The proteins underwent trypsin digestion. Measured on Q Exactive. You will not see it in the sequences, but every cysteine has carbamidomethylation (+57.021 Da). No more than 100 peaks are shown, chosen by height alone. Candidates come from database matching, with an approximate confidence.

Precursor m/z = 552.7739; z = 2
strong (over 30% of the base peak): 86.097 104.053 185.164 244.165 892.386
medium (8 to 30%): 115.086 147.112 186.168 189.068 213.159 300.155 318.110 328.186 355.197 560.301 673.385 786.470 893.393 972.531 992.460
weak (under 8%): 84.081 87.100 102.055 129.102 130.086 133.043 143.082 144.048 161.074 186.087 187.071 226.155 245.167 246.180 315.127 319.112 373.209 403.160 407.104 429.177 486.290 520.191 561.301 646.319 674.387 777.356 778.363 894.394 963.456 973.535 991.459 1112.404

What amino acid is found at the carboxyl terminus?
That is lysine (K).

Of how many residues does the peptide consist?
Its length is 9 residues.

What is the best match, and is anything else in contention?
LVDMCIEPK
Estimated confidence: 0.99

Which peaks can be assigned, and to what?
147.112 is y1, 244.165 is y2, 373.209 is y3, 486.290 is y4, 646.319 is y5, 777.356 is y6, 892.386 is y7, 991.459 is y8, 213.159 is b2, 328.186 is b3, 129.102 is y1-H2O, 130.086 is y1-NH3, 226.155 is y2-H2O, 355.197 is y3-H2O, 185.164 is a2, 403.160 is int. CIE, 407.104 is int. DMC, 520.191 is int. DMCI, 84.081 is K-NH3 immonium, 86.097 is L/I immonium, 102.055 is E immonium, 104.053 is M immonium, 133.043 is C(cam) immonium, 87.100 is L/I immonium iso1, 186.168 is a2 iso1, 245.167 is y2 iso1, 778.363 is y6 iso1, 893.393 is y7 iso1, 894.394 is y7 iso2, 992.460 is y8 iso1
Further peaks fit a co-eluting peptide: MGELLGQEVK, 2+, precursor 552.29. Ions: 189.068 is b2, 246.180 is y2, 318.110 is b3, 560.301 is y5, 673.385 is y6, 786.470 is y7, 972.531 is y9